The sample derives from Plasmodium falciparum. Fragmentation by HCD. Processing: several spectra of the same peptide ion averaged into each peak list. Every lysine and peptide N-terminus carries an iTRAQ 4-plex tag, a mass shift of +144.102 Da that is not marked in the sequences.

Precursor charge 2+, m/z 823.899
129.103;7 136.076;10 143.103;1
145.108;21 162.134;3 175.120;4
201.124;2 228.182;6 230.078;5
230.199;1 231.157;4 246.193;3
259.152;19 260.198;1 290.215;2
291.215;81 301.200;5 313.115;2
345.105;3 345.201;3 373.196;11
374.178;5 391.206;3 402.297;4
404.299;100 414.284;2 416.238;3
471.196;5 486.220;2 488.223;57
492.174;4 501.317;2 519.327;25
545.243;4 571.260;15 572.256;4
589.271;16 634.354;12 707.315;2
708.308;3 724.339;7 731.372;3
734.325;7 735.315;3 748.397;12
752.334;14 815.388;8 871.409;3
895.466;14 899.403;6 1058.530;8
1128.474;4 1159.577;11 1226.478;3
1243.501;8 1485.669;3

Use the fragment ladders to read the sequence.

Given a precursor m/z of 823.899 and a charge of 2+, the neutral mass equals 1645.783 Da.

y ions read from the C-terminal end; the starting point is water plus a proton (19.018):
y1 291.215: +272.197 = K(+144.10)
y2 404.299: +113.084 = L/I
y3 519.327: +115.028 = D
y4 634.354: +115.027 = D
y5 748.397: +114.043 = N
y6 895.466: +147.069 = F
y7 1058.530: +163.064 = Y
y8 1159.577: +101.047 = T
MH+ exceeds the last y ion by 487.21, corresponding to an unread stretch

b ions in order from the N-terminus, measured from a proton (1.007):
b1 259.152: +258.145 = N with the terminal +144.10
b2 373.196: +114.044 = N
b3 488.223: +115.027 = D
b4 589.271: +101.048 = T
b5 752.334: +163.063 = Y
b6 899.403: +147.069 = F
b8 1128.474: +229.071 = a gap, perhaps D + N
b9 1243.501: +115.027 = D
Subtracting water and the last b ion from MH+: 385.28 = a gap, perhaps K(+144.10) + L/I

The sequence assigned to this spectrum is NNDTYFNDDIK, and its computed mass is 1645.783 Da. Telling L from I takes more than these masses.

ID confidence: confident
Fragment ions: {"y1": 291.215, "y2": 404.299, "y3": 519.327, "y4": 634.354, "y5": 748.397, "y6": 895.466, "y7": 1058.530, "y8": 1159.577, "b1": 259.152, "b2": 373.196, "b3": 488.223, "b4": 589.271, "b5": 752.334, "b6": 899.403, "b8": 1128.474, "b9": 1243.501, "y3-H2O": 501.317, "y5-NH3": 731.372, "b3-NH3": 471.196, "b4-H2O": 571.260, "b5-H2O": 734.325, "b5-NH3": 735.315, "b9-NH3": 1226.478, "a1": 231.157, "a2": 345.201, "a5": 724.339, "a6": 871.409, "prec-NH3^2+": 815.388, "internal-ND": 230.078, "internal-NDD": 345.105, "internal-FNDD": 492.174, "immonium Y": 136.076, "whole tag": 145.108, "b4-H2O iso1": 572.256}